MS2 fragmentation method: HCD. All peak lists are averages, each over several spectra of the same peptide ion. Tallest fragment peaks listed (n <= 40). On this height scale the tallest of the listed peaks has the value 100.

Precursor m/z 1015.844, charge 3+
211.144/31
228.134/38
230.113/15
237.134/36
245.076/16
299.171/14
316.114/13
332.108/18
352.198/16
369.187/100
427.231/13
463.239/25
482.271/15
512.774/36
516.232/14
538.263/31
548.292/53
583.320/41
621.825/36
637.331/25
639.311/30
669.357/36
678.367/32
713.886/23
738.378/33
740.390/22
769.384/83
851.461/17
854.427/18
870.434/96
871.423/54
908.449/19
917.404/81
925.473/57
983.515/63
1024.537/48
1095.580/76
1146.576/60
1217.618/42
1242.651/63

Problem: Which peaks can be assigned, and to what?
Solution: 369.187 = y3, 482.271 = y4, 583.320 = y5, 769.384 = y7, 870.434 = y8, 983.515 = y9, 1146.576 = y10, 1217.618 = y11, 228.134 = b3, 299.171 = b4, 427.231 = b5, 669.357 = b7, 740.390 = b8, 854.427 = b9, 925.473 = b10, 1024.537 = b11, 1095.580 = b12, 1242.651 = b13, 538.263 = b6-H2O, 908.449 = b10-NH3, 237.134 = int(HV), 245.076 = int(DE), 316.114 = int(DEA), 332.108 = int(SDE), 352.198 = int(TLH), 871.423 = y8 isotope

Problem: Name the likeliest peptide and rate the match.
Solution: LGGAQEIANAVAFLASDEAAYITGETLHVN
Assignment confidence: 0.99

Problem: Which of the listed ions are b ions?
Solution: b3, b4, b5, b7, b8, b9, b10, b11, b12 and b13.

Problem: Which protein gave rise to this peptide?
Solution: 3-oxoacyl-[acyl-carrier-protein] reductase FabG (fabG, P0AEK2), residues 209 to 238.

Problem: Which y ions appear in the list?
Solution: y3, y4, y5, y7, y8, y9, y10 and y11.